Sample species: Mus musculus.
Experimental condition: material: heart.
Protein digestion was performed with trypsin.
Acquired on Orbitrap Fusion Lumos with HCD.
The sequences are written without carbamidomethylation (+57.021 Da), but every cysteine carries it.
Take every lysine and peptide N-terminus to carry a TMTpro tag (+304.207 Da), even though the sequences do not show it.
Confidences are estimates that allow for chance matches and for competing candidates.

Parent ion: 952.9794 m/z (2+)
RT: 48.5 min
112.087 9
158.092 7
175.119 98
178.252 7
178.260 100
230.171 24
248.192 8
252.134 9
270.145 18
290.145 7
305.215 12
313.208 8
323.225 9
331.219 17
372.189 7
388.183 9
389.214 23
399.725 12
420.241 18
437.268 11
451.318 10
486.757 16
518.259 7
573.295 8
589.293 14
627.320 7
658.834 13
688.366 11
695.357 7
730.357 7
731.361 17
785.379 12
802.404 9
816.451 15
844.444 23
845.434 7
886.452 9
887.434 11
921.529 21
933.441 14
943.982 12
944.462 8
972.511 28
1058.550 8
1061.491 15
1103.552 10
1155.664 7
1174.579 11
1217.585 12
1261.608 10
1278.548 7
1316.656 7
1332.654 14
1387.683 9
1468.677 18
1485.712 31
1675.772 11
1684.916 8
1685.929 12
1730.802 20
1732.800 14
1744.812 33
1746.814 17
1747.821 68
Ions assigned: 112.087 [R-NH3 immonium] | 158.092 [y1-NH3] | 175.119 [y1] | 290.145 [y2] | 305.215 [whole tag] | 372.189 [y3-NH3] | 389.214 [y3] | 420.241 [b1] | 518.259 [y4] | 573.295 [b2] | 589.293 [y5] | 658.834 [b9++] | 688.366 [y6] | 731.361 [b4] | 785.379 [y7-NH3] | 802.404 [y7] | 816.451 [a5] | 844.444 [b5] | 933.441 [y8] | 943.982 [precursor-H2O++] | 944.462 [precursor-NH3++] | 972.511 [b6] | 1061.491 [y9] | 1103.552 [b7] | 1174.579 [y10] | 1217.585 [b8] | 1261.608 [y11] | 1316.656 [b9] | 1332.654 [y12] | 1387.683 [b10] | 1468.677 [y13-NH3] | 1485.712 [y13] | 1730.802 [b13]
Best candidate: DH(+15.99)ASIQMNVAEVDR
How sure: 0.99
Modifications: oxidation on H2
Elemental formula: C72[13C]7H130N22[15N]2O28S
Calculated monoisotopic mass: 1903.9383 Da
Precursor error: +3.1 ppm
Explained intensity: 51%
Bonds covered: 13 of 13
Measured neutral mass: 1903.944 Da
Stretches of unproven order: none